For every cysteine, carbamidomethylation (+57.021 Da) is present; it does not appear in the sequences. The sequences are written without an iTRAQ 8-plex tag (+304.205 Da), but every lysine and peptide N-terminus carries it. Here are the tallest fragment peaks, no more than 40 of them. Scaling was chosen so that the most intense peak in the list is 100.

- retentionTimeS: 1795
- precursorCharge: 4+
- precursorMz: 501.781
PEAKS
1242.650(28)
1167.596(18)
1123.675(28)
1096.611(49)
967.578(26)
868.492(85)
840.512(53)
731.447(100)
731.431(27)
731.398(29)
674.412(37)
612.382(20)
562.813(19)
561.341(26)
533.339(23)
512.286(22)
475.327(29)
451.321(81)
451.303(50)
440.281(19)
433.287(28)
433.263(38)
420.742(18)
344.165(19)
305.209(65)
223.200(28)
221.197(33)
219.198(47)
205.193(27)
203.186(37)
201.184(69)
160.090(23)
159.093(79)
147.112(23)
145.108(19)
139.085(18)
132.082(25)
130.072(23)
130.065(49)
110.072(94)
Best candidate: QQLGHVEAWAEK
Est. probability: 0.99
PTMs: only the fixed ones
Matched intensity: 39%
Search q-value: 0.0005
Protein: Afadin, adherens junction formation factor (AFDN, A0ABI7ZT48)
Position in protein: 785-796
Protein's organism: Felis catus
Identified fragments:
110.07	Imm-H
868.49	b5
451.32	y1
159.09	Imm-W
305.21	cleaved tag
1096.61	b7
433.26	b1
674.41	b3
731.43	b4
967.58	b6
533.34	a2

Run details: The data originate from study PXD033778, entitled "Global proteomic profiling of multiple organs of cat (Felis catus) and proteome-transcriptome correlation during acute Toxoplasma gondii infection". Taxonomy: Felis catus. Peptides were produced with trypsin as the protease. What were the spectra measured on? TripleTOF 5600.